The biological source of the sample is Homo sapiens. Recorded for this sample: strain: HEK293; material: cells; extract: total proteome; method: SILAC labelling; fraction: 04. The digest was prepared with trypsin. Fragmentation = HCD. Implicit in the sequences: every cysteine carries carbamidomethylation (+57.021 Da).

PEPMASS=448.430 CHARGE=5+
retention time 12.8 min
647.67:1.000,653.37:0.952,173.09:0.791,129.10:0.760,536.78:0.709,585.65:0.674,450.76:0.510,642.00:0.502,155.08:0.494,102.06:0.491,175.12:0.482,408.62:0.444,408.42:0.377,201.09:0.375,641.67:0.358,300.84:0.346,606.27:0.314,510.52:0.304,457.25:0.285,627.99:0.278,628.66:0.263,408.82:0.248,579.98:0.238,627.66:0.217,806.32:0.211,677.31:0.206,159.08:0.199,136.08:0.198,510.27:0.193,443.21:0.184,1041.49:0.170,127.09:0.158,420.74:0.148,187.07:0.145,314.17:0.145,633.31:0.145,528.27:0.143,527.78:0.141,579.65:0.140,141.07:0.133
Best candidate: AEPGEGTRPATVGDSSARPARR (90%)
Modifications: none
Chemical formula: C90H152N34O33
Backbone bonds with an ion: 7 of 21
Organism: Homo sapiens
Order not fixed by the main ion series: A1-E2, G6-V12, G13-D14, S15-R21
Matched peaks: imm. E at 102.06 | a2 at 173.09 | y1 at 175.12 | b2 at 201.09 | y8(3+) at 300.84 | y20(5+) at 408.42 | y20(5+) M+1 at 408.62 | y20(5+) M+2 at 408.82 | y8(2+) at 450.76 | y10-H2O(2+) at 527.78 | y10-NH3(2+) at 528.27 | y10(2+) at 536.78 | y17(3+) at 585.65 | y18(3+) at 628.66 | y19(3+) at 647.67